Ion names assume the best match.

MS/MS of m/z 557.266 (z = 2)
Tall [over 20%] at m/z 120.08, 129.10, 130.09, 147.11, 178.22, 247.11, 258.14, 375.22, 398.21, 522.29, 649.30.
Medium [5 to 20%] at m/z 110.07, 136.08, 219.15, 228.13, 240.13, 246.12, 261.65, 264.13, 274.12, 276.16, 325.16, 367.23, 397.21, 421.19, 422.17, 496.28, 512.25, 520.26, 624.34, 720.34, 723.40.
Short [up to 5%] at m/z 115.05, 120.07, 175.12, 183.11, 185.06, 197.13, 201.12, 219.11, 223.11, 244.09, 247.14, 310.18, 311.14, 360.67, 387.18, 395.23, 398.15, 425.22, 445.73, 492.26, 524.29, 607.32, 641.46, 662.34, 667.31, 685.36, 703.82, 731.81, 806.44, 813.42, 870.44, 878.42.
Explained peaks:
- 115.05: b2
- 129.10: y1-H2O
- 130.09: y1-NH3
- 136.08: imm Y
- 147.11: y1
- 244.09: b3
- 310.18: y2
- 397.21: y3
- 496.28: y4
- 624.34: y5
- 723.40: y6
- 806.44: y7-CH4SO
- 870.44: y7
Best match: GGEM[Oxidation]VQVSYK
Estimated confidence: 99%
Calculated mass: 1112.5172 Da | Intensity explained: 20% | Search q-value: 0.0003 | Stretches of unproven order: none

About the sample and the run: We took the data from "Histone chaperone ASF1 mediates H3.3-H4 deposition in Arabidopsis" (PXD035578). The sample analysed here came from Arabidopsis thaliana. The sample: strain: Col-0; method: IP-MS, 140 min gradient, Orbitrap. The protease used was trypsin. Fragmentation mode: HCD.